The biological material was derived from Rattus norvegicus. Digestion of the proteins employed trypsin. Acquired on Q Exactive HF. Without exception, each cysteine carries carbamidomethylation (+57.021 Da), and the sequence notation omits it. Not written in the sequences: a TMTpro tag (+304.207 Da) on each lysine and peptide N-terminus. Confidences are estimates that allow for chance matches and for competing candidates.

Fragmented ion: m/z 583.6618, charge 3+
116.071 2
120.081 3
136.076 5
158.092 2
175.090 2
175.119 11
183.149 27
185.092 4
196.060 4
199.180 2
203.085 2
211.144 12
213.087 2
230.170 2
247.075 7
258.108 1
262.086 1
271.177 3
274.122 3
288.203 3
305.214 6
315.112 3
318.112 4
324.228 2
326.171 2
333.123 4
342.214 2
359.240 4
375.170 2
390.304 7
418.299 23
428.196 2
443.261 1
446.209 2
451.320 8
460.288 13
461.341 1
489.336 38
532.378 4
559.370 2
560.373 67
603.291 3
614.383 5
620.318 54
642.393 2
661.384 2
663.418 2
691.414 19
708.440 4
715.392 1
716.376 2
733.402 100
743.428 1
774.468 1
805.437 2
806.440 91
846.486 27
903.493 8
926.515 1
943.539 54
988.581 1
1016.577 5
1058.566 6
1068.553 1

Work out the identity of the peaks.
158.092 y1-NH3; 175.090 int. AM-CO; 175.119 y1; 183.149 int. PI-CO; 185.092 int. DP-CO; 203.085 int. AM; 211.144 int. PI; 213.087 int. DP; 247.075 int. MD; 262.086 int. CT; 271.177 y2-NH3; 274.122 int. IC; 288.203 y2; 305.214 intact tag; 315.112 int. CTA-H2O; 318.112 int. AMD; 324.228 int. PII; 326.171 int. DPI; 333.123 int. CTA; 342.214 y3-NH3; 359.240 y3; 375.170 int. ICT; 390.304 a1; 418.299 b1; 443.261 y4-NH3; 446.209 int. ICTA; 460.288 y4; 461.341 a2; 489.336 b2; 532.378 a3; 560.373 b3; 603.291 y5-NH3; 620.318 y5; 663.418 a4; 691.414 b4; 715.392 y6-H2O; 716.376 y6-NH3; 733.402 y6; 806.440 b5; 846.486 y7; 903.493 b6; 926.515 y8-NH3; 943.539 y8; 988.581 a7; 1016.577 b7; 1058.566 y9

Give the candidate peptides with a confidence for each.
1. IAAMDPIICTALR (high, 99%)

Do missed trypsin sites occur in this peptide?
The peptide contains none.

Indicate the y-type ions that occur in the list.
y1, y2, y3, y4, y5, y6, y7, y8 and y9.

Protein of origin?
4'-phosphopantetheine phosphatase (Pank4, Q923S8), residues 672 to 684.